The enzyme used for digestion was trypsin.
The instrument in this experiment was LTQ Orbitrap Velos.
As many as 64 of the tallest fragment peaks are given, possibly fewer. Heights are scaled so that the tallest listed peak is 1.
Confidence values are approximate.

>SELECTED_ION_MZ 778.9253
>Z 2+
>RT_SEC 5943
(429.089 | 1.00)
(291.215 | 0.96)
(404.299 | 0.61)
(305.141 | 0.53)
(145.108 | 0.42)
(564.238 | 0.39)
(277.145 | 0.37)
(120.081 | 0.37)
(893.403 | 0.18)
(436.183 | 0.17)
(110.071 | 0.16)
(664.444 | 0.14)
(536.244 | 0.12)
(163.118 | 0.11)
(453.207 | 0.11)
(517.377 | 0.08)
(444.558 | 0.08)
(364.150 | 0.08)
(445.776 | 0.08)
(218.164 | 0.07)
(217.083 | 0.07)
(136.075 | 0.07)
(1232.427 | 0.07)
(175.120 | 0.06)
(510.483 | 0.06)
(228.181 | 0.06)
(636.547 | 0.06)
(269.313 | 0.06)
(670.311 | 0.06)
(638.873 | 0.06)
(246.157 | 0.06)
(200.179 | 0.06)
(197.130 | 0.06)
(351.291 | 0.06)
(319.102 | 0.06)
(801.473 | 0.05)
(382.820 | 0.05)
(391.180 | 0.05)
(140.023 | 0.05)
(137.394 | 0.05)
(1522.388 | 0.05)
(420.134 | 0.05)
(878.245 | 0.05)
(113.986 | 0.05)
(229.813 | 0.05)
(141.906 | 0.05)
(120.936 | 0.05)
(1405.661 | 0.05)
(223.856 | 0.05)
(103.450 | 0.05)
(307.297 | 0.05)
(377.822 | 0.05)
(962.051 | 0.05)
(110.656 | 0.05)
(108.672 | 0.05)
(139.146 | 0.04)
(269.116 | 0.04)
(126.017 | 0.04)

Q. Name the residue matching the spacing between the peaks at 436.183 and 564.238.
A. The interval measures 128.055 and matches glutamine (Q), residue mass 128.059.

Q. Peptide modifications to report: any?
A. Yep: an iTRAQ 4-plex tag on the N-terminus, carbamidomethylation on C1 and an iTRAQ 4-plex tag on K10.

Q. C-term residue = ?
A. Lysine, i.e. K.

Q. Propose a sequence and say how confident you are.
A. (+144.10)-C(+57.02)MQLTDFILK(+144.10) - almost certain

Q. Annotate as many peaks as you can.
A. 120.081: imm(F), 145.108: intact tag, 217.083: internal-TD, 277.145: a1, 291.215: y1, 305.141: b1, 364.150: internal-TDF, 404.299: y2, 436.183: b2, 517.377: y3, 536.244: a3, 564.238: b3, 664.444: y4, 893.403: b6

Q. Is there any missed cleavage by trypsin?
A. Missed sites: 0.